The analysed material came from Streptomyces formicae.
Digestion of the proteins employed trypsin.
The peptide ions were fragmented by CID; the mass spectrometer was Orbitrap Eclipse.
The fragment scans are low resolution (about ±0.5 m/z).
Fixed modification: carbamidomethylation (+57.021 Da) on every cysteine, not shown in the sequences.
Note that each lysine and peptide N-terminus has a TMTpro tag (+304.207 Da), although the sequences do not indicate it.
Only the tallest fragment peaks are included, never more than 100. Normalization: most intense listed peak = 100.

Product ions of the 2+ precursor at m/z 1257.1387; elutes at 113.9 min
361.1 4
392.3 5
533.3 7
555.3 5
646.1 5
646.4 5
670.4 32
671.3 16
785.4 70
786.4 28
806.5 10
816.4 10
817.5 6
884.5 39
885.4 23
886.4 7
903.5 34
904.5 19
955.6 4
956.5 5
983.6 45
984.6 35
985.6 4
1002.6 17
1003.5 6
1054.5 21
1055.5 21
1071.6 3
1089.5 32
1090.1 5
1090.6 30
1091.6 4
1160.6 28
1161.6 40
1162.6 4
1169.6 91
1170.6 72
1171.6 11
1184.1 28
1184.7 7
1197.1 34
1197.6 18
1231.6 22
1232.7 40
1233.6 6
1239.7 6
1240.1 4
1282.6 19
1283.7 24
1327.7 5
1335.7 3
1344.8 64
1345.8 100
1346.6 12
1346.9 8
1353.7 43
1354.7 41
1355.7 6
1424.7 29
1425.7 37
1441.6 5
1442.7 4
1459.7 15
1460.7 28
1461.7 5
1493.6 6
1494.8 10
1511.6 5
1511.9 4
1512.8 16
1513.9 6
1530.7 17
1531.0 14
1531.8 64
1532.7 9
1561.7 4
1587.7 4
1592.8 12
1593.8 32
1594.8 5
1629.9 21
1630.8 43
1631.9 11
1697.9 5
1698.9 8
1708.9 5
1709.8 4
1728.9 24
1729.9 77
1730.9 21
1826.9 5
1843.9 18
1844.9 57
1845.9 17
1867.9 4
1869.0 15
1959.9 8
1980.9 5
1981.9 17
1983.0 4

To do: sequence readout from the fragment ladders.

With a charge of 2+, the precursor at m/z 1257.1387 amounts to 2512.263 Da as a neutral molecule.

In the y series, reading runs from the C-terminus and begins at water plus a proton (19.018):
y 361.1: +342.1 = possibly R + W (order not shown)
y 533.3: +172.2 = possibly A + T, or D + G (order not shown)
y 646.4: +113.1 = L/I
y 816.4: +170.0 = possibly A + V, or G + L/I (order not shown)
y 903.5: +87.1 = S
y 1002.6: +99.1 = V
y 1089.5: +86.9 = S
y 1160.6: +71.1 = A
y 1231.6: +71.0 = A
y 1344.8: +113.2 = L/I
y 1459.7: +114.9 = D
y 1530.7: +71.0 = A
y 1629.9: +99.2 = V
y 1728.9: +99.0 = V
y 1843.9: +115.0 = D
Delta mass, final y ion to intact peptide (MH+): 669.4 = an unread stretch

b series, N-terminal end first, starting from the mass of a proton (1.007):
b1 392.3: +391.3 = S with the terminal +304.21
b2 555.3: +163.0 = Y
b3 670.4: +115.1 = D
b4 785.4: +115.0 = D
b5 884.5: +99.1 = V
b6 983.6: +99.1 = V
b7 1054.5: +70.9 = A
b8 1169.6: +115.1 = D
b9 1282.6: +113.0 = L/I
b10 1353.7: +71.1 = A
b11 1424.7: +71.0 = A
b12 1511.6: +86.9 = S
b 1697.9: +186.3 = possibly W, or A + D, or E + G, or S + V (order not shown)
b 1867.9: +170.0 = possibly A + V, or G + L/I (order not shown)

So far the sequence reads SYDDVVADLAASVS<170.0>L<172.2><342.1>, with masses in place of the unread parts. Read L as L or I.

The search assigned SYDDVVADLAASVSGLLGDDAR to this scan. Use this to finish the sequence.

Gap 170.0 -> GL (170.106)
Gap 172.2 -> GD (172.048)
Gap 342.1 -> DAR (342.165)
Peptide mass: 2512.262 Da (calculated).

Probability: 99%
Peaks accounted for:
y3 361.1
b1 392.3
y5 533.3
b2 555.3
y6 646.4
b3 670.4
b3+i 671.3
b4 785.4
b4+i 786.4
y17-H2O^2 806.5
y8 816.4
y8+i 817.5
b5 884.5
b5+i 885.4
y9 903.5
y9+i 904.5
a6 955.6
b6 983.6
b6+i 984.6
y10 1002.6
y10+i 1003.5
b7 1054.5
y11-H2O 1071.6
y11 1089.5
y12 1160.6
b8 1169.6
b8+i 1170.6
y13 1231.6
b9 1282.6
y14-NH3 1327.7
b10-H2O 1335.7
y14 1344.8
b10 1353.7
b10+i 1354.7
b11 1424.7
y15 1459.7
b12-H2O 1493.6
b12 1511.6
y16-H2O 1512.8
y16 1530.7
b13-H2O 1592.8
y17 1629.9
b14 1697.9
y18 1728.9
y19-NH3 1826.9
y19 1843.9
b16 1867.9